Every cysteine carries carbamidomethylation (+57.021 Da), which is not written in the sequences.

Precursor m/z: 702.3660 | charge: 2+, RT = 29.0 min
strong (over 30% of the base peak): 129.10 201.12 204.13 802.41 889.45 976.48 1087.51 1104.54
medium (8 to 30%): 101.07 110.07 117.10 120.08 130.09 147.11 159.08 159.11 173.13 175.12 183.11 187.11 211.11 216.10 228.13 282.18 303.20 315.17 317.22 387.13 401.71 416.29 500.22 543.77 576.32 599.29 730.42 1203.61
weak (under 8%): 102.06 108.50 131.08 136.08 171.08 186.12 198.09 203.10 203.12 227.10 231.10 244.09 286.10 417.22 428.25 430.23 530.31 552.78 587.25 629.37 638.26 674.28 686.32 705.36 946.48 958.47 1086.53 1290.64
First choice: LSVQSSPECIVGK - firm, 99%
Theoretical neutral mass: 1402.7126 Da
Precursor mass error: +3.4 ppm
Share of listed intensity explained: 78%
Cleavages seen: 12 of 12
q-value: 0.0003
Protein: Coagulation factor XIII A chain (F13a1, Q8BH61)
Residues: 145-157
Measured neutral mass: 1402.717 Da
Order not shown by the fragments: none
Identified fragments: {"101.07": "Q immonium", "102.06": "E immonium", "129.10": "y1-18", "130.09": "y1-17", "147.11": "y1", "173.13": "a2", "183.11": "b2-18", "186.12": "y2-18", "187.11": "y2-17", "198.09": "internal QS-18", "201.12": "b2", "204.13": "y2", "216.10": "internal QS", "227.10": "internal PE", "228.13": "internal VQ", "282.18": "b3-18", "303.20": "y3", "315.17": "internal SVQ", "387.13": "internal PEC", "401.71": "y7^2+", "416.29": "y4", "428.25": "b4", "500.22": "internal PECI", "543.77": "y10-18^2+", "552.78": "y10^2+", "576.32": "y5", "599.29": "internal PECIV", "705.36": "y6", "802.41": "y7", "889.45": "y8", "958.47": "y9-18", "976.48": "y9", "1086.53": "y10-18", "1087.51": "y10-17", "1104.54": "y10", "1203.61": "y11", "1290.64": "y12"}

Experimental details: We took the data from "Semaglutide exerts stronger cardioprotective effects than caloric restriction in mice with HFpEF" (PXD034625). Sample source (organism): Mus musculus. Conditions of this sample: material: blood plasma. Enzymatic digestion was performed using trypsin. Peptides were fragmented with HCD.